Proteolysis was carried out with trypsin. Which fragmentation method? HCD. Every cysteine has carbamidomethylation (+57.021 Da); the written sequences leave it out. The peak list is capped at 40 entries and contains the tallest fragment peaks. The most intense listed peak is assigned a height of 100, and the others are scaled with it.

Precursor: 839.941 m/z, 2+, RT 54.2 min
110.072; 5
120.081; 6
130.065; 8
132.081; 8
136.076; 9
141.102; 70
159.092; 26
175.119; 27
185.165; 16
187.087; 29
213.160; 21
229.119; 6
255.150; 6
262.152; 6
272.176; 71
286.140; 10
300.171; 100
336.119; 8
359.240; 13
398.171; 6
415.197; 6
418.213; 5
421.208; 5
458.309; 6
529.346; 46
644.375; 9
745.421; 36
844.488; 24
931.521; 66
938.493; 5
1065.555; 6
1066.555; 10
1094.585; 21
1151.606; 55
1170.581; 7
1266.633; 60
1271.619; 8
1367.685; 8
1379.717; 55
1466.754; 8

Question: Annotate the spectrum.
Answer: 136.076: Y immonium, 159.092: W immonium, 175.119: y1, 229.119: int LD, 272.176: a2, 286.140: int LDG, 300.171: b2, 336.119: int DGY, 359.240: y3, 415.197: int WLD, 458.309: y4, 529.346: y5, 644.375: y6, 745.421: y7, 844.488: y8, 931.521: y9, 1094.585: y10, 1151.606: y11, 1266.633: y12, 1379.717: y13

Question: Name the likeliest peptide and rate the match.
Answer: LWLDGYSVTDAVALR
Est. probability: 0.99

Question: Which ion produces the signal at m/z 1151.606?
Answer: mz=1151.606; ion=y11; description=the last 11 residues (GYSVTDAVALR), charge 1+

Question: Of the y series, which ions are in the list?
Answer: y1, y3, y4, y5, y6, y7, y8, y9, y10, y11, y12 and y13.

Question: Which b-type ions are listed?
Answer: b2.